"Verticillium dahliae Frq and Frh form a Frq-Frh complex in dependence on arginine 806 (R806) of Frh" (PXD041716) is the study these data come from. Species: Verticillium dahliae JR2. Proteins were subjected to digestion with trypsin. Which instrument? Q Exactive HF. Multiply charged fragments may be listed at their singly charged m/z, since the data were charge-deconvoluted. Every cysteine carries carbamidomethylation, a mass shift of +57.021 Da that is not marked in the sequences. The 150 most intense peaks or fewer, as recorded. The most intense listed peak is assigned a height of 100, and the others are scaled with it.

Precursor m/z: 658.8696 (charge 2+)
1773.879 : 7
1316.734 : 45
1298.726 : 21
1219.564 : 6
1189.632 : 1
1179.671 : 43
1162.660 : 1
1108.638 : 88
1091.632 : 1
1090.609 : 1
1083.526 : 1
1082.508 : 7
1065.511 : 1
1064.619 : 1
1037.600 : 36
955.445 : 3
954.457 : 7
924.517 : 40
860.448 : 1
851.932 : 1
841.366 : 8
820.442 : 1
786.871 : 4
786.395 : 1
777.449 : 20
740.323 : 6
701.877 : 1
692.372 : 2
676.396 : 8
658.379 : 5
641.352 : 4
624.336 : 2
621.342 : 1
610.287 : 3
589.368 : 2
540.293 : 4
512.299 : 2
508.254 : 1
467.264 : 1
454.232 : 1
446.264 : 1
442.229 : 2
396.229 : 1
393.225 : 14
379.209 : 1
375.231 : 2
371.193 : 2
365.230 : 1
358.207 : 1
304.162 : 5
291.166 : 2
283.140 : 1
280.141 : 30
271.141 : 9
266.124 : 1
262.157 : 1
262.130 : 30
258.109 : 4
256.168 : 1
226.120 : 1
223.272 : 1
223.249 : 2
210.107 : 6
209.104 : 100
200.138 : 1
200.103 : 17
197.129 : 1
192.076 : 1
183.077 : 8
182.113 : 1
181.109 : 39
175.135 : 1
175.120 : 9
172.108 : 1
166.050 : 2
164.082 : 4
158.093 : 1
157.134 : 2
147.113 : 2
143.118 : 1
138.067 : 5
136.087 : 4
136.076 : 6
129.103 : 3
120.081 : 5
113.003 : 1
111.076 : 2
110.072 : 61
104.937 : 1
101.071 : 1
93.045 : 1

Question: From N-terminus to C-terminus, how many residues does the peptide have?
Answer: The peptide is 12 residues long.

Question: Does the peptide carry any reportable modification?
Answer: None to report.

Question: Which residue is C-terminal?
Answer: Arginine [R].

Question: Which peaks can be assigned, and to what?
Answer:
175.120,y1
589.368,y5
676.396,y6
777.449,y7
924.517,y8
1037.600,y9
1108.638,y10
1179.671,y11
209.104,b2
280.141,b3
393.225,b4
540.293,b5
158.093,y1-NH3
358.207,y3-NH3
1162.660,y11-NH3
262.130,b3-H2O
181.109,a2
365.230,a4
512.299,a5
1316.734,parent
256.168,AAL internal
110.072,imm(H)
120.081,imm(F)
111.076,imm(H) isotope
182.113,a2 isotope
210.107,b2 isotope

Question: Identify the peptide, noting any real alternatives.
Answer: HAALFTSTLLSR (confidence 0.99)